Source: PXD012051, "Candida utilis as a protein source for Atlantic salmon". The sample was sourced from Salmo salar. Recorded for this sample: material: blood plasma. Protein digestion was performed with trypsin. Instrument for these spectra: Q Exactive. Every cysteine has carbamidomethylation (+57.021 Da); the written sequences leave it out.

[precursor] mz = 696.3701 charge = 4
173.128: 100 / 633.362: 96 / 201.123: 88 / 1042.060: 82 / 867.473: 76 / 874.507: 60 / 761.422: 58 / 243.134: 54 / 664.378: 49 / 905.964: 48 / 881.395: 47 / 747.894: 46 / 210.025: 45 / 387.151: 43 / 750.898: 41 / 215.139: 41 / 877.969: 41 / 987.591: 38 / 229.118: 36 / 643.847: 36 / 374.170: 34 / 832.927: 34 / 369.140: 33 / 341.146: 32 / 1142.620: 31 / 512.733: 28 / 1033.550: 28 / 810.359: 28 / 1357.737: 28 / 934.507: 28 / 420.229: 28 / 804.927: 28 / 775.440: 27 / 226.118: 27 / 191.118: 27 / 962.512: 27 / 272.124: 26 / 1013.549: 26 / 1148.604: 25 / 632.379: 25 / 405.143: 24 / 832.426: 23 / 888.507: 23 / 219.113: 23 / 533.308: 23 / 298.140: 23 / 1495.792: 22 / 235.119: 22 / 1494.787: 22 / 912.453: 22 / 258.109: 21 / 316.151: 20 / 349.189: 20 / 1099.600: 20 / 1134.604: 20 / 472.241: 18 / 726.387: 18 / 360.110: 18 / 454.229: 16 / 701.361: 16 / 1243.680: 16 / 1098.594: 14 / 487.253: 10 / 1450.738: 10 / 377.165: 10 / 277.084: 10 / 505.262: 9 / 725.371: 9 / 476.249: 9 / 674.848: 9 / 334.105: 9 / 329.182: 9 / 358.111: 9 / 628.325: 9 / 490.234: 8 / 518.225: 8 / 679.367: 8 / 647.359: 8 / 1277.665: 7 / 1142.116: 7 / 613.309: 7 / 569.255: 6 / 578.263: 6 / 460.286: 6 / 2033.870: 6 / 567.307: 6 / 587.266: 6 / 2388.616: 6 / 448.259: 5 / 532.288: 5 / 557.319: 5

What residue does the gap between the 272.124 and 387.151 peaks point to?
Between the peaks lies a gap of 115.027, matching aspartate (D), for which the residue mass is 115.027.

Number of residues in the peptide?
25 residues long.

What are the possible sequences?
N(deam)GVDLSIGSALFLHNTFKPHPEFLK - 90%

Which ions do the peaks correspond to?
633.362	y(5)
867.473	y(7)
1243.680	y(10)
1357.737	y(11)
679.367	y(11)^2
1494.787	y(12)
747.894	y(12)^2
877.969	y(14)^2
934.507	y(15)^2
1013.549	y(17)^2
1042.060	y(18)^2
1098.594	y(19)^2
1142.116	y(20)^2
272.124	b(3)
387.151	b(4)
587.266	b(6)
1033.550	y(18)-NH3^2
369.140	b(4)-H2O
569.255	b(6)-H2O
298.140	int DLS-H2O
316.151	int DLS
329.182	int IGSA
374.170	int PEF
487.253	int PEFL
1495.792	y(12) 13C

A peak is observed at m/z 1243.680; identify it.
It is y(10) at m/z 1243.680: the last 10 residues (TFKPHPEFLK), charge 1+.

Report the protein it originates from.
Thyroxine-binding globulin (LOC106580072, A0A1S3NL72), residues 151 to 175.